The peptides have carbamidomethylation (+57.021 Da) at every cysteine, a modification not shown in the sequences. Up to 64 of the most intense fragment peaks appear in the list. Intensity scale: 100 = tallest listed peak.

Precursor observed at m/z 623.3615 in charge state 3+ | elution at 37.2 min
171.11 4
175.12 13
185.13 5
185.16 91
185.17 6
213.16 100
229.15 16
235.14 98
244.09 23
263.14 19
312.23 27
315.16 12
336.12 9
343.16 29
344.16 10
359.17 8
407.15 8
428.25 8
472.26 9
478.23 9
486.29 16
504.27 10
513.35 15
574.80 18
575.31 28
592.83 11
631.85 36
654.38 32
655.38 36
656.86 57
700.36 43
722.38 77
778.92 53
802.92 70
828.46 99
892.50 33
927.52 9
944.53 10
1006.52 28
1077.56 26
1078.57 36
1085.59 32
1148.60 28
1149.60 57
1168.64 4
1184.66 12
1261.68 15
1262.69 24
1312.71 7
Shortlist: {"IVVLMGAVGTVKPEGQAAK": "99%"}
PTMs: none
Molecular formula: C83H146N22O24S
Protein: Bbc-1 (MSMEI_1315, I7FFZ0)
Position in protein: 343-361
Observed mass: 1867.063 Da
Order not shown by the fragments: I1-V2, G6-A7, G9-T10, P13-K19
Assigned peaks: 171.11 [int(AV)], 185.16 [a(2)], 213.16 [b(2)], 312.23 [b(3)], 359.17 [int(MGAV)], 592.83 [y(12) 2+], 656.86 [y(14) 2+], 700.36 [y(7)], 722.38 [y(15) 2+], 778.92 [y(16) 2+], 828.46 [y(8)], 927.52 [y(9)], 1085.59 [y(11)], 1184.66 [y(12)], 1312.71 [y(14)]
Looks chimeric with: VYGDAVIAADGAYSPIKR, 3+, precursor 622.66. Ions: 175.12 [y(1)], 263.14 [b(2)], 513.35 [y(4)], 1006.52 [y(9)], 1077.56 [y(10)], 1148.60 [y(11)], 1261.68 [y(12)]

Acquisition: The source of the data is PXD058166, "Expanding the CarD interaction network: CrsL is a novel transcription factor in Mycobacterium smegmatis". Taxon: Mycolicibacterium smegmatis. Sample details: material: cells; genotype: ApeB-FLAG; treatment: anhydrotetracycline induction; dose: 10 ng/mL anhydrotetracycline; time: stationary phase (24 h); medium: Middlebrook 7H9 with 0.2% glycerol and 0.05% Tween 80; extract: anti-FLAG immunoprecipitation eluate. Digestion of the proteins employed trypsin. The spectra come from Orbitrap Fusion Lumos, and fragmentation was by HCD.